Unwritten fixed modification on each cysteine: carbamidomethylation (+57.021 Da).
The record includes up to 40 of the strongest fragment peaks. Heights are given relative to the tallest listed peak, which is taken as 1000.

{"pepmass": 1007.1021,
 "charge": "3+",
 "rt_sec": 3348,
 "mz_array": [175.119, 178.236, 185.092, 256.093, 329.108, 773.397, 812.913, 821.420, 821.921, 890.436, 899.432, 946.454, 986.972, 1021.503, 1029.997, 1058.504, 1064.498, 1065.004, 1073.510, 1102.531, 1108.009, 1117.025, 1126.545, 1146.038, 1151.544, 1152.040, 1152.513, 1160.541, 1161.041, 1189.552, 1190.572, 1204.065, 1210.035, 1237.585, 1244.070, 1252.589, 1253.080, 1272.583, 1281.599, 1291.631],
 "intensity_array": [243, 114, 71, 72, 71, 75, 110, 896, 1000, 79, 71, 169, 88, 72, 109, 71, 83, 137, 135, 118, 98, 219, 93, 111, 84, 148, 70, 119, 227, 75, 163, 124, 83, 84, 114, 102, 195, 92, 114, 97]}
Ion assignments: 175.119: y1 +R; 946.454: y7; 1190.572: y9 +PF; 1291.631: y10 +T; 821.420: y13++ +PPR; 812.913: y13-NH3++; 899.432: y15-H3PO4++; 1029.997: y18-H3PO4++; 1073.510: y19-H3PO4++; 1117.025: y20-H3PO4++; 1160.541: y21-H3PO4++; 1204.065: y22-H3PO4++; 1252.589: y23-H3PO4++; 256.093: b3-H2O; 185.092: int. PS; 821.921: y13++ M+1; 1161.041: y21-H3PO4++ M+1; 1253.080: y23-H3PO4++ M+1
Proposed sequence: ASDSGPSSSSSSSSS[+79.9663]PPRTPFPYITCHR - leaning / ASDSGPSSSSSSSS[+79.9663]SPPRTPFPYITCHR - doubtful
Same sequence; the site is what is uncertain.

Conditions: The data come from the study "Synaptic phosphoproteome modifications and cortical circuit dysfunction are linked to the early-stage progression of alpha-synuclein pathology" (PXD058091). The origin of the sample is Mus musculus. Experimental condition: strain: C57; material: sensorimotor cortex homogenate; treatment: monomeric alpha-synuclein (control); time: 3 months post-injection; extract: phosphopeptide enrichment (PolyMAC). The sample was digested using trypsin. Mass spectrometer: Orbitrap Fusion Lumos. Fragmentation method: HCD.